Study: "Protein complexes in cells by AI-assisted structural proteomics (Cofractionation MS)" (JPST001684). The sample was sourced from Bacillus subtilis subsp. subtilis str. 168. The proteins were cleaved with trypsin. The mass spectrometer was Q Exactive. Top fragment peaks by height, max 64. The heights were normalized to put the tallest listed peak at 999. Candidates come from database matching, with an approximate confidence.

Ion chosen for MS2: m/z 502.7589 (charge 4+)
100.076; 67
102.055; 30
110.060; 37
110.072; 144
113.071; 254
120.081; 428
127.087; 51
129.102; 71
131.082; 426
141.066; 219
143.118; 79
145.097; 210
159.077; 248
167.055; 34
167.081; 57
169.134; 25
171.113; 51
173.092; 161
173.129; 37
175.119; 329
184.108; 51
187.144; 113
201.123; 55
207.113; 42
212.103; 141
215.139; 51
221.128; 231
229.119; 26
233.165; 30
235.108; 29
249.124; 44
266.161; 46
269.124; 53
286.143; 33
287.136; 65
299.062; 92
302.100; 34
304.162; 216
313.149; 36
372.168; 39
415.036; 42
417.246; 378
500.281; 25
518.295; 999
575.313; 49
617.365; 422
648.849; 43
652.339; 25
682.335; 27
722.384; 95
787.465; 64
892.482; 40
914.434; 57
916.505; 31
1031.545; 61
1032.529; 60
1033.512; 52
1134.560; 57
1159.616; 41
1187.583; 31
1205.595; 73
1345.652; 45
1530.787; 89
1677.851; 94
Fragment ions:
- y1 +R, 175.119
- y2 +E, 304.162
- y3 +L, 417.246
- y4 +T, 518.295
- y5 +V, 617.365
- y7 +GI, 787.465
- y8 +E, 916.505
- y9 +D, 1031.545
- y10 +K, 1159.616
- y11++ +H, 648.849
- y12++ +F, 722.384
- y13 +S, 1530.787
- y14 +F, 1677.851
- b2 +GT, 159.077
- y2-NH3, 287.136
- y4-H2O, 500.281
- b2-H2O, 141.066
- b3-H2O, 212.103
- b4-H2O, 313.149
- a2, 131.082
- internal-GI-CO, 143.118
- internal-TA-CO, 145.097
- internal-GI, 171.113
- internal-TA, 173.092
- internal-VT-CO, 173.129
- internal-TL-CO, 187.144
- internal-VT, 201.123
- internal-FS-CO, 207.113
- internal-TL, 215.139
- internal-TF-CO, 221.128
- internal-FS, 235.108
- internal-TF, 249.124
- internal-HK, 266.161
- internal-DEG, 302.100
- internal-SFH, 372.168
- E immonium, 102.055
- H immonium, 110.072
- F immonium, 120.081
Candidates, best first: {"GTATFSFHKDEGIVTLER": "99%"}
Mods: none
Error: +0.2 ppm
Share of listed intensity explained: 80%
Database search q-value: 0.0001
Stretches of unproven order: G1-T2, A3-T4, G12-I13